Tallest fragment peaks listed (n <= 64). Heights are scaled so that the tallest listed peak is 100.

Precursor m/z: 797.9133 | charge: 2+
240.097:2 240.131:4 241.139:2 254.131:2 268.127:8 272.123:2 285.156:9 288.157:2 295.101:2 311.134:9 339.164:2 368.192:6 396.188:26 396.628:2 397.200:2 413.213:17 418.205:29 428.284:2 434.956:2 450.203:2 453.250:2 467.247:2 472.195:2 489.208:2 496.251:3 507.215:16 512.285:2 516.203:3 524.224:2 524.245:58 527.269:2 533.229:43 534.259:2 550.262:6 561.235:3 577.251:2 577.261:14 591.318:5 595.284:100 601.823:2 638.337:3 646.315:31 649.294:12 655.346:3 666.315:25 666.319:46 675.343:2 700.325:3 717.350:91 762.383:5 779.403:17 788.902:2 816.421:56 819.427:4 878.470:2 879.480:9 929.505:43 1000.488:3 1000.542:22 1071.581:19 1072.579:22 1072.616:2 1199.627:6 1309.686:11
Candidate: [Gln->pyro-Glu]-QGVQQAALVAIDGEGR
Posterior probability: 99%
Other contenders: none
Chemical formula: C67H111N21O24
Calculated monoisotopic mass: 1593.8111 Da
Precursor mass error: +0.6 ppm
Intensity explained: 85%
Cleavages seen: 10 of 15
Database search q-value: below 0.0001
Taxon: Caulobacter vibrioides
Measured neutral mass: 1593.812 Da
Fragment ions:
418.205 → y4
533.229 → y5
646.315 → y6
717.350 → y7
816.421 → y8
929.505 → y9
1000.542 → y10
1071.581 → y11
1199.627 → y12
268.127 → b3
396.188 → b4
524.245 → b5
595.284 → b6
666.319 → b7
779.403 → b8
878.470 → b9
516.203 → y5-17
700.325 → y7-17
591.318 → y12-18^2
1309.686 → y13-18
655.346 → y13-18^2
507.215 → b5-17
649.294 → b7-17
762.383 → b8-17
240.131 → a3
368.192 → a4
496.251 → a5
788.902 → precursor-18^2
285.156 → int GVQ
413.213 → int GVQQ
1072.579 → y11 13C

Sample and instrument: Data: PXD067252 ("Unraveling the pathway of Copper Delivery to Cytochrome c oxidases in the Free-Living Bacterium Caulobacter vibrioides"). The biological source of the sample is Caulobacter vibrioides NA1000. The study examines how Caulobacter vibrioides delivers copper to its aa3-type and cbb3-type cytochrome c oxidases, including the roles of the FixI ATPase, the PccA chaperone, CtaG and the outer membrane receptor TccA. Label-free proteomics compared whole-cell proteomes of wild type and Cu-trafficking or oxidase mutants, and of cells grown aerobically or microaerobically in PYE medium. Recorded for this sample: strain: NA1000; material: whole cells. The proteins were cleaved with trypsin. Instrument: timsTOF Pro.